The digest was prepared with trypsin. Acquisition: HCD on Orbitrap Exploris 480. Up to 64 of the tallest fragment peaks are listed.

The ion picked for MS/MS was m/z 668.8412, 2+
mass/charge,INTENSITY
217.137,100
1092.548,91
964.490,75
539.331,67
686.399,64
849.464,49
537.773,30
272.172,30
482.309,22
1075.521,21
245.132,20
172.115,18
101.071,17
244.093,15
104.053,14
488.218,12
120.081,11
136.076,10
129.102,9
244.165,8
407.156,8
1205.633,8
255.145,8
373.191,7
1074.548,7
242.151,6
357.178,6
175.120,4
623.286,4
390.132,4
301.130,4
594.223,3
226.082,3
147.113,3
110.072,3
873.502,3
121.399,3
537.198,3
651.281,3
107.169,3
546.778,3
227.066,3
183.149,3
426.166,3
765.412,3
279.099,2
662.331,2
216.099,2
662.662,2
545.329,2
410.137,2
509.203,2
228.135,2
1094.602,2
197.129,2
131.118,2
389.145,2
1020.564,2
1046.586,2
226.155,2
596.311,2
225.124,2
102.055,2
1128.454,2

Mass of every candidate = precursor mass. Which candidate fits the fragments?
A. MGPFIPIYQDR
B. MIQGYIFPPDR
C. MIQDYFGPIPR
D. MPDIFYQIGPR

Best fit: C
Matched b and y ions by option: 2 for A, 7 for B, 14 for C and 3 for D.

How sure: 99%
Fragment annotation:
Q immonium	101.071
M immonium	104.053
F immonium	120.081
Y immonium	136.076
y1	175.120
internal-QD-CO	216.099
a2	217.137
internal-IQ	242.151
internal-QD	244.093
b2	245.132
y2-NH3	255.145
y2	272.172
internal-DY	279.099
internal-IQD	357.178
b3	373.191
internal-QDY	407.156
internal-DYF	426.166
y4	482.309
b4	488.218
y9-H2O²⁺	537.773
y5	539.331
y9²⁺	546.778
a5	623.286
b5	651.281
y6	686.399
y7	849.464
y8	964.490
y9-NH3	1075.521
y9	1092.548
y10	1205.633